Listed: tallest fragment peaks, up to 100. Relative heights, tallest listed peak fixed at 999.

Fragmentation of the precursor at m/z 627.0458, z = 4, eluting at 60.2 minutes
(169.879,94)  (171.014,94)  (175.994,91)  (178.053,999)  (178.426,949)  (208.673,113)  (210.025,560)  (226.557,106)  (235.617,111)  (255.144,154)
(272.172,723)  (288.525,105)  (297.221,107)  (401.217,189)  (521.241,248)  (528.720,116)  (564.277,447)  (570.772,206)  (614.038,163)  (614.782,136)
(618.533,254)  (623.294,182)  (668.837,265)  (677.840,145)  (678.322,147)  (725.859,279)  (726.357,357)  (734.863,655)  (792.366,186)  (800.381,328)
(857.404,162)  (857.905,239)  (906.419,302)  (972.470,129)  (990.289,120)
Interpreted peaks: 272.172 -> y2 +PR | 401.217 -> y3 +E | 564.277 -> y4 +Y | 678.322 -> y5 +N | 792.366 -> y6 +N | 521.241 -> b8(2+) | 570.772 -> b9(2+) +V | 677.840 -> b11(2+) +IT | 734.863 -> b12(2+) +N | 800.381 -> b13(2+) +M | 857.404 -> b14(2+) +N | 255.144 -> y2-17 | 668.837 -> b11-18(2+) | 725.859 -> b12-18(2+) | 726.357 -> b12-18(2+) M+1 | 857.905 -> b14(2+) M+1
Match: [+27.9949]-DQTIRFDHVITNMNNNYEPR
Confidence: 0.45
Other contenders: DQT[+27.9949]IRFDHVITNMNNNYEPR (confidence 0.35)
Positional isomers that this scan does not fully resolve.
Observed mass: 2504.154 Da

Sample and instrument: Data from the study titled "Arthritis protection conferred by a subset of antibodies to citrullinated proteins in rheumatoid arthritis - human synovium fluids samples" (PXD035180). Organism(s): Homo sapiens. Experimental condition: material: synovial fluid, immunoprecipitated; clinical group: rheumatoid arthritis. The digestion used trypsin. For these measurements the instrument was Orbitrap Fusion Lumos and fragmentation was done by HCD.